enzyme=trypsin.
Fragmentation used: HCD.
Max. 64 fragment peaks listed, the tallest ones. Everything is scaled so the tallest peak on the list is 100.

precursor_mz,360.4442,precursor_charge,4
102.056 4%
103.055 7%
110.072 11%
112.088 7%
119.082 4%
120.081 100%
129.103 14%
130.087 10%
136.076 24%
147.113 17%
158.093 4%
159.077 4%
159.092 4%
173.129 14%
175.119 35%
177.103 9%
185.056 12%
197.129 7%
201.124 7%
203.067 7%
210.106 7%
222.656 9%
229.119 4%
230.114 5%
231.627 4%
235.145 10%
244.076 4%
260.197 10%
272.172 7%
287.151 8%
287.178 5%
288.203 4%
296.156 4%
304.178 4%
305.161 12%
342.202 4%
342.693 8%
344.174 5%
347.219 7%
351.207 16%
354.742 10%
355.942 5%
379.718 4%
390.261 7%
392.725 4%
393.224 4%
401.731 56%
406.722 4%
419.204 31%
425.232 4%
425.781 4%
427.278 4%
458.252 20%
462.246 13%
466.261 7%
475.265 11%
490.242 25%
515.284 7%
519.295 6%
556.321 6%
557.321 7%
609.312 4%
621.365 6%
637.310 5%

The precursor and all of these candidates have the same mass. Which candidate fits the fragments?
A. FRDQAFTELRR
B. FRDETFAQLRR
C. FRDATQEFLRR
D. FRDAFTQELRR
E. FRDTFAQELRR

FRDAFTQELRR, labeled D.

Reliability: almost certain
Peaks accounted for: 102.056 [imm. E], 112.088 [imm. R-NH3], 120.081 [imm. F], 158.093 [y1-NH3], 175.119 [y1], 210.106 [b3²⁺], 222.656 [y3²⁺], 230.114 [int. TQ], 287.151 [b2-NH3], 287.178 [y4²⁺], 304.178 [b2], 342.202 [y5-H2O²⁺], 342.693 [y5-NH3²⁺], 351.207 [y5²⁺], 355.942 [precursor-H2O⁴⁺], 392.725 [y6-H2O²⁺], 401.731 [y6²⁺], 419.204 [b3], 427.278 [y3-NH3], 462.246 [a4], 466.261 [y7-H2O²⁺], 475.265 [y7²⁺], 490.242 [b4], 556.321 [y4-NH3], 609.312 [a5], 637.310 [b5]